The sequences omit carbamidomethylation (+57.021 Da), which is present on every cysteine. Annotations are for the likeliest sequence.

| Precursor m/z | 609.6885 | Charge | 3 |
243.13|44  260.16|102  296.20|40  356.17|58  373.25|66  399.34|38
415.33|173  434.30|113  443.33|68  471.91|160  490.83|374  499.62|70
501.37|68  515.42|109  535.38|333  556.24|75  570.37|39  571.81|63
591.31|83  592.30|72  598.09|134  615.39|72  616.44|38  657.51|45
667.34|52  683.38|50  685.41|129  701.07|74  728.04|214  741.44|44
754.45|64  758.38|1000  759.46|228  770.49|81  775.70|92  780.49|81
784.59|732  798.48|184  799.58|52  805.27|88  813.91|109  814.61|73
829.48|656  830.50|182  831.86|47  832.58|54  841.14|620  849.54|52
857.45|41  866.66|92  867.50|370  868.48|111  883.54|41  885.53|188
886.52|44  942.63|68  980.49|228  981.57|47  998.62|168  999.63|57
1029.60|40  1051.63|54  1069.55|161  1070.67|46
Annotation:
| m/z | ion |
|---|---|
| 260.16 | y2 |
| 373.25 | y3 |
| 501.37 | y4 |
| 615.39 | y5 |
| 758.38 | y6 |
| 829.48 | y7 |
| 415.33 | y7^2 |
| 942.63 | y8 |
| 471.91 | y8^2 |
| 1029.60 | y9 |
| 515.42 | y9^2 |
| 571.81 | y10^2 |
| 701.07 | y12^2 |
| 813.91 | y14^2 |
| 857.45 | y15^2 |
| 556.24 | b5 |
| 685.41 | b6 |
| 798.48 | b7 |
| 885.53 | b8 |
| 443.33 | b8^2 |
| 998.62 | b9 |
| 1069.55 | b10 |
| 535.38 | b10^2 |
| 728.04 | b13^2 |
| 784.59 | b14^2 |
| 841.14 | b15^2 |
| 243.13 | y2-NH3 |
| 741.44 | y6-NH3 |
| 296.20 | b3-H2O |
| 667.34 | b6-H2O |
| 780.49 | b7-H2O |
| 867.50 | b8-H2O |
| 434.30 | b8-H2O^2 |
| 490.83 | b9-H2O^2 |
| 1051.63 | b10-H2O |
| 598.09 | b11-H2O^2 |
| 775.70 | b14-H2O^2 |
| 399.34 | a4 |
| 770.49 | a7 |
| 616.44 | y5 isotope |
| 759.46 | y6 isotope |
| 799.58 | b7 isotope |
| 830.50 | y7 isotope |
| 868.48 | b8-H2O isotope |
| 886.52 | b8 isotope |
| 999.63 | b9 isotope |
| 1070.67 | b10 isotope |
Hits:
  LSLLEELSLAE[+14.0157]NQLLK (90%)
Modified residues: methylation on E11
Molecular formula: C82H143N19O27
Precursor mass error: +2.0 ppm
Bond coverage: 14 of 15
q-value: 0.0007
Protein: Mimecan (OGN, P20774)
Protein positions: 166-181
Measured neutral mass: 1826.044 Da
Order not fixed by the main ion series: none

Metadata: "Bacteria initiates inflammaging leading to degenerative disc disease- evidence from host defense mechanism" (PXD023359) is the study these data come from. The sample was prepared from Homo sapiens. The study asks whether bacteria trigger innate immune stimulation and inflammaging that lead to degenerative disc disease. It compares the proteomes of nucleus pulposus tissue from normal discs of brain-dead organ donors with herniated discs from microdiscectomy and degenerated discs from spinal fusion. Recorded for this sample: clinical group: herniated disc. The peptides come from proteins digested with trypsin. Precursors were fragmented using CID; instrument: LTQ Orbitrap Velos. Fragment tolerance: 0.5 m/z.